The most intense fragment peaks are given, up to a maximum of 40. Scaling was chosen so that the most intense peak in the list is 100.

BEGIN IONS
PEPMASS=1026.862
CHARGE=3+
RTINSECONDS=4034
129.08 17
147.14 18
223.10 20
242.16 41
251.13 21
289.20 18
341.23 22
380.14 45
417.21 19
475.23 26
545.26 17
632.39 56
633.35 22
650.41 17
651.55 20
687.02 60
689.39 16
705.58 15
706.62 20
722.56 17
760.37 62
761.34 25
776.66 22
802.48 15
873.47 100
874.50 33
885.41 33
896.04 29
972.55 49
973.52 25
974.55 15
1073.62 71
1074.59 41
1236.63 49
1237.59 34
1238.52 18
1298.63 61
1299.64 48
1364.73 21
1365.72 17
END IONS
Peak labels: 873.47 = y8, 1073.62 = y10, 760.37 = y7, 687.02 = b13^2, 632.39 = y6, 972.55 = y9 or b9, 1236.63 = y11, 1074.59 = y10 13C, 242.16 = b2, 1237.59 = y11 13C, 874.50 = y8 13C, 885.41 = b8, 761.34 = y7 13C, 633.35 = y6 13C, 341.23 = b3, 1364.73 = y12, 651.55 = b12^2, 417.21 = y4, 289.20 = y3, 147.14 = y1, 129.08 = y1-18, 1365.72 = y12 13C, 545.26 = y5, 722.56 = b14^2
Assignment: LQVENSTLSSQNAALSAQYTVLQSQQAAK
Estimated confidence: confident, 99%
Next best: none
Chemical formula: C130H216N38O48
Calculated mass: 3077.5629 Da
Explained intensity: 68%
Backbone bonds with an ion: 16 of 28
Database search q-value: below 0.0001

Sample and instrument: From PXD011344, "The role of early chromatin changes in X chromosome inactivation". The analysed material came from Mus musculus. Recorded for this sample: strain: TX1072 female embryonic stem cell line or derived clone; material: embryonic stem cell nuclear extract; extract: anti-FLAG immunoprecipitation, on-bead digest. The digest was prepared with trypsin. Tandem mass spectra were obtained on Orbitrap Fusion by means of HCD fragmentation. Fragment m/z values are accurate only to about 0.5.